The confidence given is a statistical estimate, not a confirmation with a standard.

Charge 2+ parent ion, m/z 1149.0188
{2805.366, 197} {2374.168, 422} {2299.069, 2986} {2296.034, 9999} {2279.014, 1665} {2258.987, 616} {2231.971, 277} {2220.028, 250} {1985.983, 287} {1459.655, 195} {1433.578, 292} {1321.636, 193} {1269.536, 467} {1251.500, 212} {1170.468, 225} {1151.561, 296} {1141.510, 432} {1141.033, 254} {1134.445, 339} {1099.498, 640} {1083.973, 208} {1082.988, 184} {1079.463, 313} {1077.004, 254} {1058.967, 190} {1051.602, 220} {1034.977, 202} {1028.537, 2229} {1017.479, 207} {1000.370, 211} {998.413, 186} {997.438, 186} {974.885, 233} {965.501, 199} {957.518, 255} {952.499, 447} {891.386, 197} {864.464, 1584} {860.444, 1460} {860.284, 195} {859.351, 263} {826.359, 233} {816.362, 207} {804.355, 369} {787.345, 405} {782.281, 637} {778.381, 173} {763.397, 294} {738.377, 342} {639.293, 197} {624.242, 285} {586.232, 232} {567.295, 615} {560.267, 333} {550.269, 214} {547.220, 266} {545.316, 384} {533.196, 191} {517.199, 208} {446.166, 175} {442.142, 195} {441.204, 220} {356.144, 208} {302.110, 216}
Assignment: GSSTSMAC[Carbamidomethyl]ITDGTPAPSMAWLR (90%)
Modified residues: carbamidomethylation on C8
Elemental formula: C95H153N27O33S3
Precursor mass error: -2.4 ppm
Share of listed intensity explained: 16%
Bonds covered: 6 of 21
Source protein: Hemicentin-1 (HMCN1, Q96RW7)
Location: 3450-3471
Measured neutral mass: 2296.023 Da
Order taken from the database: G1-S2, S3-C8, I9-T13, P14-A15, S17-M18, A19-R22
Ions assigned: 533.196 [b6-H2O], 545.316 [y4], 763.397 [y6], 782.281 [b8], 860.444 [y7], 1028.537 [y9], 1077.004 [y20²⁺], 1251.500 [b13-H2O]

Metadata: The sample comes from Homo sapiens. The proteins were cleaved with trypsin. The instrument was timsTOF Pro. Fragments with a clear isotope pattern were recalculated as singly charged ions.